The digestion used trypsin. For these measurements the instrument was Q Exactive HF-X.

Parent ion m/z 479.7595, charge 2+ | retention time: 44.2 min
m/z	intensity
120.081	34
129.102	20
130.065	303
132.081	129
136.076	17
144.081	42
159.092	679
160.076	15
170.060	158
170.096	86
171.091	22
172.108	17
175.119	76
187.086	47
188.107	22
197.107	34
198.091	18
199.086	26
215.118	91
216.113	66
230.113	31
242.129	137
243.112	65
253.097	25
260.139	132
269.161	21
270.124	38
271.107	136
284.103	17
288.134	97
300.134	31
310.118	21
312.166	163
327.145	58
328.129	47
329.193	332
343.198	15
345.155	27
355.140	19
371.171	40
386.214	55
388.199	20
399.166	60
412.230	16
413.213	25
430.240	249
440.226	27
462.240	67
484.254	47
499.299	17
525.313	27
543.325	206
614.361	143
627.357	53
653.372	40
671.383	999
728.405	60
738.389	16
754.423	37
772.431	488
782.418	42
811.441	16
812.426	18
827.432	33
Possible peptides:
1. WTGALTPGR (confidence 99%)
Mods: none | Calculated monoisotopic mass: 957.5032 Da | Bonds covered: 7 of 8 | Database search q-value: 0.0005 | Observed mass: 957.504 Da | Specificity: one end was not made by the enzyme | Order not fixed by the main ion series: P7-G8
Ion assignments:
120.081	34	none
129.102	20	none
130.065	303	none
132.081	129	none
136.076	17	none
144.081	42	none
159.092	679	imm. W
160.076	15	none
170.060	158	none
170.096	86	none
171.091	22	none
172.108	17	none
175.119	76	y1
187.086	47	none
188.107	22	none
197.107	34	none
198.091	18	none
199.086	26	none
215.118	91	none
216.113	66	none
230.113	31	int TGA
242.129	137	none
243.112	65	none
253.097	25	none
260.139	132	a2
269.161	21	none
270.124	38	b2-H2O
271.107	136	none
284.103	17	none
288.134	97	b2
300.134	31	none
310.118	21	none
312.166	163	y3-NH3
327.145	58	b3-H2O
328.129	47	none
329.193	332	y3
343.198	15	int TGAL
345.155	27	b3
355.140	19	none
371.171	40	none
386.214	55	none
388.199	20	none
399.166	60	none
412.230	16	y4-H2O
413.213	25	y4-NH3
430.240	249	y4
440.226	27	none
462.240	67	none
484.254	47	none
499.299	17	none
525.313	27	y5-H2O
543.325	206	y5
614.361	143	y6
627.357	53	none
653.372	40	y7-H2O
671.383	999	y7
728.405	60	none
738.389	16	none
754.423	37	y8-H2O
772.431	488	y8
782.418	42	none
811.441	16	none
812.426	18	none
827.432	33	none